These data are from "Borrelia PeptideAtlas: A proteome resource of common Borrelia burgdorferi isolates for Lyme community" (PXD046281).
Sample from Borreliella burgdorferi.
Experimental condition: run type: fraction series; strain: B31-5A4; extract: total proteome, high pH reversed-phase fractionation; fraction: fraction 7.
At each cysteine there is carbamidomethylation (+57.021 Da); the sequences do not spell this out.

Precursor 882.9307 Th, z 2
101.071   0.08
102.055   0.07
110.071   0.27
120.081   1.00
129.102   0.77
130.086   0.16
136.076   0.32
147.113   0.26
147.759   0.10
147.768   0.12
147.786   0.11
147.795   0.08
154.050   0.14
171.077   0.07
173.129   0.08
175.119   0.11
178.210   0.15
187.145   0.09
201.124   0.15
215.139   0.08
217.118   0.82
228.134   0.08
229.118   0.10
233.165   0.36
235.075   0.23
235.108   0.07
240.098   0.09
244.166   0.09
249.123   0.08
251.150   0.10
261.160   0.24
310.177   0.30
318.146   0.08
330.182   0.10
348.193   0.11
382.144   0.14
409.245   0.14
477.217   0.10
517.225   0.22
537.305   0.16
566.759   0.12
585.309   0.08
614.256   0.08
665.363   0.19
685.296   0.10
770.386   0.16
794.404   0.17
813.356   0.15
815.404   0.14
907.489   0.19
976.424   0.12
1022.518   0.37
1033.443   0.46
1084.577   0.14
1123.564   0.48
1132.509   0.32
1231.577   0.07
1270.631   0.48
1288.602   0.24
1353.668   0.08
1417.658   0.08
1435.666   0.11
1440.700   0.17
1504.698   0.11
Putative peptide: LFSM[Oxidation]FTDLEQQVYK [0.99]
Mods: oxidation on M4; Molecular formula: C81H121N17O25S; Precursor mass error: +1.6 ppm; Intensity explained: 59%; Precursor neutral mass: 1763.847 Da; Order not fixed by the main ion series: L1-F2
Explained peaks: 101.071 [Imm-Q]; 102.055 [Imm-E]; 120.081 [Imm-F]; 129.102 [y_1-H2O+]; 130.086 [y_1-NH3+]; 136.076 [Imm-Y]; 147.113 [y_1+]; 201.124 [int DL-CO]; 228.134 [int QV]; 229.118 [int DL]; 233.165 [a_2+]; 235.075 [int SM[Oxidation]]; 235.108 [int FS]; 249.123 [int FT]; 261.160 [b_2+]; 310.177 [y_2+]; 330.182 [b_3-H2O+]; 348.193 [b_3+]; 382.144 [int FSM[Oxidation]]; 409.245 [y_3+]; 477.217 [b_4-H2O+]; 537.305 [y_4+]; 665.363 [y_5+]; 794.404 [y_6+]; 907.489 [y_7+]; 1022.518 [y_8+]; 1123.564 [y_9+]; 1270.631 [y_10+]; 1353.668 [y_11-CH4SO+]; 1417.658 [y_11+]; 1440.700 [y_12-CH4SO+]; 1504.698 [y_12+]